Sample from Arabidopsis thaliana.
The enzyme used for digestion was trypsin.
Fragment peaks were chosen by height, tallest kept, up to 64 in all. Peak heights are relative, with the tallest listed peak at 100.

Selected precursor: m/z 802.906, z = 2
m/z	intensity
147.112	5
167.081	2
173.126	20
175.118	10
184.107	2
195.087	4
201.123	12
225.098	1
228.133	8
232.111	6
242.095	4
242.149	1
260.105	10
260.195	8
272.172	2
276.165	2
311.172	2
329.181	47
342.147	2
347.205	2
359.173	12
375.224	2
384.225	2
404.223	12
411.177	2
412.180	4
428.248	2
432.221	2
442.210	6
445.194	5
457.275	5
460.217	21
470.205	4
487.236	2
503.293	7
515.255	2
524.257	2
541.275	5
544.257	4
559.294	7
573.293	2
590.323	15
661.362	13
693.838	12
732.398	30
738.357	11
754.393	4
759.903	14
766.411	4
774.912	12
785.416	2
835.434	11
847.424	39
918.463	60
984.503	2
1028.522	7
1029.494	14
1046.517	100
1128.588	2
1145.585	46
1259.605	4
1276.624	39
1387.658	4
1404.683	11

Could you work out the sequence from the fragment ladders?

For the precursor at m/z 802.906 in charge state 2+, the neutral mass is 1603.797 Da.

y series, C-terminal end first, starting from the mass of water plus a proton (19.018):
y1 175.118: +156.100 = R
y2 276.165: +101.047 = T
y3 347.205: +71.040 = A
y4 404.223: +57.018 = G
y5 503.293: +99.070 = V
y6 590.323: +87.030 = S
y7 661.362: +71.039 = A
y8 732.398: +71.036 = A
y9 847.424: +115.026 = D
y10 918.463: +71.039 = A
y11 1046.517: +128.054 = Q
y12 1145.585: +99.068 = V
y13 1276.624: +131.039 = M
y14 1404.683: +128.059 = Q
Mass difference, last y ion to MH+: 200.12 = a gap that could be L/I + S, or T + V

b ladder from the N-terminus, baseline proton = 1.007:
b2 201.123: +200.116 = a gap that could be L/I + S, or T + V
b3 329.181: +128.058 = Q
b4 460.217: +131.036 = M
b5 559.294: +99.077 = V

Result: <gap 200.116>QMVQADAASVGATR, incomplete where a mass is shown.

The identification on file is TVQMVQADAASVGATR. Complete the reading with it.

- TV: calculated 200.116, observed 200.116
Total: 1603.799 Da calculated, 1603.797 Da from the precursor.

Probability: 0.99
Fragment assignments: y1+ 175.118, y2+ 276.165, y3+ 347.205, y4+ 404.223, y5+ 503.293, y6+ 590.323, y7+ 661.362, y8+ 732.398, y9+ 847.424, y10+ 918.463, y11+ 1046.517, y12+ 1145.585, y12++ 573.293, y13+ 1276.624, y14+ 1404.683, b2+ 201.123, b3+ 329.181, b4+ 460.217, b5+ 559.294, y11-NH3+ 1029.494, y11-NH3++ 515.255, y13-NH3+ 1259.605, y14-NH3+ 1387.658, y14-H2O++ 693.838, b3-H2O+ 311.172, b4-H2O+ 442.210, b5-H2O+ 541.275, a2+ 173.126, int(VQ) 228.133, int(QM-CO) 232.111, int(QM) 260.105, int(VQM) 359.173